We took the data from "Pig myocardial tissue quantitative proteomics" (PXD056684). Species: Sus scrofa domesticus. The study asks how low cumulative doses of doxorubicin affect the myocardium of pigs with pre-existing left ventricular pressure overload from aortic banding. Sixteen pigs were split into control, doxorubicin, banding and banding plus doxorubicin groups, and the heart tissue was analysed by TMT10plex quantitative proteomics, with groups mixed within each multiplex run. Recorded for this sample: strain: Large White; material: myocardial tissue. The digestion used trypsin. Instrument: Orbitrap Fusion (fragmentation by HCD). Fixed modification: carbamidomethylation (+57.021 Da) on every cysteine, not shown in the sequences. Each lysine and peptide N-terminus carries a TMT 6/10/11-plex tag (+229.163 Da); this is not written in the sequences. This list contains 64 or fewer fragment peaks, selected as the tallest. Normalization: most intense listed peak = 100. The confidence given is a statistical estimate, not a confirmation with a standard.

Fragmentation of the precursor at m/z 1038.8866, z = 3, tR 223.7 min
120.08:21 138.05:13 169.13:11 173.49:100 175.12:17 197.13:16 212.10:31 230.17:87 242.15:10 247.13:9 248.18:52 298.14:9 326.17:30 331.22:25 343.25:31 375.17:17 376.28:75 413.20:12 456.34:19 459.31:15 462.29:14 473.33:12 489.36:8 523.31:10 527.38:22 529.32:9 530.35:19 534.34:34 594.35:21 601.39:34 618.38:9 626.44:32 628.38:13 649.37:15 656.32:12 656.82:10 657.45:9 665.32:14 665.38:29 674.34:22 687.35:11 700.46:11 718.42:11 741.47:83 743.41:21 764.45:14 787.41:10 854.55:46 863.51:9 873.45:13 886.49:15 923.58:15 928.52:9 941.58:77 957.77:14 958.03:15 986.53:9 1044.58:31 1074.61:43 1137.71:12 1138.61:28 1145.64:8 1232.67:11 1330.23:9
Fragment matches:
immonium F 120.08
cleaved tag 230.17
VAA internal 242.15
PVE internal 326.17
b1 343.25
PNY internal 375.17
y1 376.28
DISP internal 413.20
b2 456.34
y2-CH4SO 459.31
y2 523.31
b3 527.38
y3-CH4SO 530.35
y3 594.35
y4-CH4SO 601.39
b4 626.44
y4 665.38
y5-CH4SO 700.46
b5 741.47
y5 764.45
b6 854.55
b7-H2O 923.58
b7 941.58
y8-CH4SO 1074.61
b9 1137.71
y8 1138.61
Peptide: LIAVDISPVESTSSSNFPNYVAAM[Oxidation]K - 0.99
PTMs: oxidation on M24 | Calculated monoisotopic mass: 3113.6360 Da | Precursor mass error: +0.6 ppm | Intensity explained: 55% | Bond coverage: 14 of 24 | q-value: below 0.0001 | Stretches of unproven order: P8-V9, E10-F17, P18-Y20
Likely interfering peptide: AEVVDQQDNTLSLQLSTPASAPIGLYR (3+, m/z 1039.22): y1 175.12, b3 529.32, b4 628.38, y6 718.42, b5 743.41, y10 1044.58, y11 1145.64, y12 1232.67